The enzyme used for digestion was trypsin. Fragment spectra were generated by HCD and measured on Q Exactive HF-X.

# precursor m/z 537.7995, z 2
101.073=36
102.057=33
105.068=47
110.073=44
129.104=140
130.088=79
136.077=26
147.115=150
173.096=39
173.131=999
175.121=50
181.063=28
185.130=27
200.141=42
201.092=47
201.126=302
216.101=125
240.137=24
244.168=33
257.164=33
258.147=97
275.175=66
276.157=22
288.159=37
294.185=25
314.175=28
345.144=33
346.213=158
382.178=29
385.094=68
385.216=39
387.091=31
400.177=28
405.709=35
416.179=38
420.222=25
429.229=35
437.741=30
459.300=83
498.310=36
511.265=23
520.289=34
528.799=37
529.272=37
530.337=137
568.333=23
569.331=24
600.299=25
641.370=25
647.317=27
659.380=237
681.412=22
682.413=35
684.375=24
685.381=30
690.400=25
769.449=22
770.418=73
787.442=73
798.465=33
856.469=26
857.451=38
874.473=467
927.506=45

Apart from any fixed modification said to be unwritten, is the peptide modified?
No, none.

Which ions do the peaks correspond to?
147.115: y1 +K, 275.175: y2 +Q, 346.213: y3 +A, 459.300: y4 +L, 530.337: y5 +A, 659.380: y6 +E, 787.442: y7 +Q, 874.473: y8 +S, 437.741: y8 2+, 201.126: b2 +SL, 288.159: b3 +S, 129.104: y1-H2O, 130.088: y1-NH3, 257.164: y2-H2O, 258.147: y2-NH3, 641.370: y6-H2O, 770.418: y7-NH3, 385.216: y7-H2O 2+, 856.469: y8-H2O, 857.451: y8-NH3, 429.229: y8-NH3 2+, 173.131: a2, 528.799: precursor-H2O 2+, 185.130: int. AL, 216.101: int. SQ, 314.175: int. EAL, 345.144: int. SQE, 101.073: Q immonium, 102.057: E immonium

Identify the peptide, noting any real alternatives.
{"SLSQEALAQK": 0.99}

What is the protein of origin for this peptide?
XRE family transcriptional regulator (KII88_04720, A0AB35FZU0, Leuconostoc gelidum), residues 17 to 26; it is shared, with other genes numbering 1.

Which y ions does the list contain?
y1, y2, y3, y4, y5, y6, y7 and y8.

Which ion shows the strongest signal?
The ion observed at m/z 173.131 is a2. It represents the first 2 residues (SL), charge 1+, minus CO.